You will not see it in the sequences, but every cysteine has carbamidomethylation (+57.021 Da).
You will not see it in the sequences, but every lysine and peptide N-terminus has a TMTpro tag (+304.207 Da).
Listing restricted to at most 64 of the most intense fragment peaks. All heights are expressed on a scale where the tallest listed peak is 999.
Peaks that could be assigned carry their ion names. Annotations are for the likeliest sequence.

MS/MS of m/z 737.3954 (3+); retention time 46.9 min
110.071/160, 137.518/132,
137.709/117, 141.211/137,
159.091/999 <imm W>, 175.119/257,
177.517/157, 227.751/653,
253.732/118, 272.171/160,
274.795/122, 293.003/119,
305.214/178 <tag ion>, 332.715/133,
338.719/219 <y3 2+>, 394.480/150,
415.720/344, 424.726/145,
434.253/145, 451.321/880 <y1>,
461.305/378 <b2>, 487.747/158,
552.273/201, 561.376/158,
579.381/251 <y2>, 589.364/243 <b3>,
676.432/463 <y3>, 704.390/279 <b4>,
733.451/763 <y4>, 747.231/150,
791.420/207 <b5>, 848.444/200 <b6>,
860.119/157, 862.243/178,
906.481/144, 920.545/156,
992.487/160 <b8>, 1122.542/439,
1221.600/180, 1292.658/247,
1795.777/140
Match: GVQDSGGSEVAWGPQK
Confidence: very strong, 99%
Mods: only the fixed ones
Bond coverage: 10 of 15
Protein's organism: Homo sapiens
Neutral mass: 2209.164 Da
Stretches of unproven order: G1-V2, G7-S8, E9-W12

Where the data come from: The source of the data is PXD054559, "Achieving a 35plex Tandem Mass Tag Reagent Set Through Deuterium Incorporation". The sample was prepared from Homo sapiens. Sample conditions: material: cells. Protease: trypsin. Spectra were acquired by HCD fragmentation.